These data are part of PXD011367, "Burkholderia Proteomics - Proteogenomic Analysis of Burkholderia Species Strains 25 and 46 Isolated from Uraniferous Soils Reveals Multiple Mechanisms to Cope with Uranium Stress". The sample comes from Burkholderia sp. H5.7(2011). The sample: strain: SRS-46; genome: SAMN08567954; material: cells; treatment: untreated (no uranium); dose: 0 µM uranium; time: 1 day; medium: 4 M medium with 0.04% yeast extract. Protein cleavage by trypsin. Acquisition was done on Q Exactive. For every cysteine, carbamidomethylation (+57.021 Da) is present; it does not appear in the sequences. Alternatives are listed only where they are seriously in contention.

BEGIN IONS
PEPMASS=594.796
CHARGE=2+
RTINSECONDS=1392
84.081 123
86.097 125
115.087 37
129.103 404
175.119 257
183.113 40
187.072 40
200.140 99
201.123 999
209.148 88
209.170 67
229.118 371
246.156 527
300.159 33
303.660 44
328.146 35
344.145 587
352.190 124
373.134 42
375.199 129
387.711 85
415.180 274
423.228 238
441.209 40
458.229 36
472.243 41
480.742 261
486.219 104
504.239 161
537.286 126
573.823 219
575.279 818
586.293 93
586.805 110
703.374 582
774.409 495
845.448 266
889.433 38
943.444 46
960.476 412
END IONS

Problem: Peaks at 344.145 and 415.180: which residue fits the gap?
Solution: Gap of 71.035 observed, consistent with residue mass 71.037 for alanine (A).

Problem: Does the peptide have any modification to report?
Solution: The answer is no.

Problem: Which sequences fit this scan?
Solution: DLDAAKAEEAR
Reliability: 99%

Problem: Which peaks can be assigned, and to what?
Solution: 84.081 imm K-NH3; 86.097 imm L/I; 175.119 y(1); 187.072 DA internal; 200.140 AK internal; 201.123 a(2); 229.118 b(2); 246.156 y(2); 344.145 b(3); 352.190 y(6)++; 375.199 y(3); 387.711 y(7)++; 415.180 b(4); 423.228 y(8)++; 480.742 y(9)++; 486.219 b(5); 504.239 y(4); 537.286 y(10)++; 575.279 y(5); 703.374 y(6); 774.409 y(7); 845.448 y(8); 943.444 b(9); 960.476 y(9)

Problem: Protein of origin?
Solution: ATP synthase epsilon chain (atpC, A0A0J5WWF7, Burkholderia cepacia), residues 88 to 98.

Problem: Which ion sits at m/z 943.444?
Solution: You are looking at b(9) at m/z 943.444, which corresponds to the first 9 residues (DLDAAKAEE), charge 1+.